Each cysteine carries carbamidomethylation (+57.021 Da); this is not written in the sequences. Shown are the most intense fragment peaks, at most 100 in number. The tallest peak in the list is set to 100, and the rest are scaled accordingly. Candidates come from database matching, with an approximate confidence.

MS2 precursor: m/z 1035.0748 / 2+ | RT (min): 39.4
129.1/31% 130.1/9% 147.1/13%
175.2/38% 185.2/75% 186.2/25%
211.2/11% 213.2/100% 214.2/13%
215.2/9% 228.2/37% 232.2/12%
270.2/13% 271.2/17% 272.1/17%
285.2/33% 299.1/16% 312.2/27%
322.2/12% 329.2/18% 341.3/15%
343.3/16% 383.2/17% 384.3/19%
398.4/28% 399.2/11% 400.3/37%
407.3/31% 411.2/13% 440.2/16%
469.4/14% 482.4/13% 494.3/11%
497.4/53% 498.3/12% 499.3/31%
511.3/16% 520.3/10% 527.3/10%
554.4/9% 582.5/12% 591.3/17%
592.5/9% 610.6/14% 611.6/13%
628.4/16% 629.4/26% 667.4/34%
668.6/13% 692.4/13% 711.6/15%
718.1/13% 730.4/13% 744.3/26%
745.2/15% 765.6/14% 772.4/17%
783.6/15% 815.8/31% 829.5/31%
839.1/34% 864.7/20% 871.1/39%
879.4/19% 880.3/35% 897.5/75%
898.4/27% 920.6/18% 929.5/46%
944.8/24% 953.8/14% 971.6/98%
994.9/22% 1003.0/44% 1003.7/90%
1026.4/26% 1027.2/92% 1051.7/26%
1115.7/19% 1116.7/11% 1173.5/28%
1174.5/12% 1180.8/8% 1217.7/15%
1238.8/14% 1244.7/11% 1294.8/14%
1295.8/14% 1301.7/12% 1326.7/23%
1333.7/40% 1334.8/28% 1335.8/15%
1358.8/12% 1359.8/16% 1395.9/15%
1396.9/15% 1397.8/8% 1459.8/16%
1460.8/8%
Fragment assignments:
147.1,y1 +K
407.3,y3 +M(+15.99)L
520.3,y4 +L
591.3,y5 +A
692.4,y6 +T
829.5,y7 +H
1115.7,y10 +GTK
1244.7,y11 +E
1301.7,y12 +G
1358.8,y13 +G
1459.8,y14 +T
730.4,y14^2
815.8,y16^2 +GI
213.2,b2 +VI
312.2,b3 +V
440.2,b4 +Q
497.4,b5 +G
610.6,b6 +I
711.6,b7 +T
129.1,y1-H2O
1359.8,b14-H2O
185.2,a2
469.4,a5
582.5,a6
1026.4,parent-H2O^2
498.3,b5+i
1116.7,y10+i
Assignment: VIVQGITGGEGTKHTALM(+15.99)LK - 99%
Modified residues: oxidation on M18; Formula: C90H157N25O28S; Precursor mass error: -0.0 ppm; Explained intensity: 27%; Bond coverage: 15 of 19; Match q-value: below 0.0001; Protein match: Succinate--CoA ligase [ADP-forming] subunit alpha (sucD, A0R3M3); Position in protein: 11-30; Residues whose order the peaks leave open: V1-I2, G11-K13, M18-L19

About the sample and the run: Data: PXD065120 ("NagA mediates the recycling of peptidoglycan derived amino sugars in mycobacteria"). Sample source (organism): Mycolicibacterium smegmatis. Sample conditions: material: whole cells; medium: Middlebrook 7H9; time: mid-exponential phase (OD600 0.8); genotype: wild type. The peptides come from proteins digested with trypsin. Instrument used: Orbitrap Fusion. MS2 resolution: low (0.5 m/z tolerance).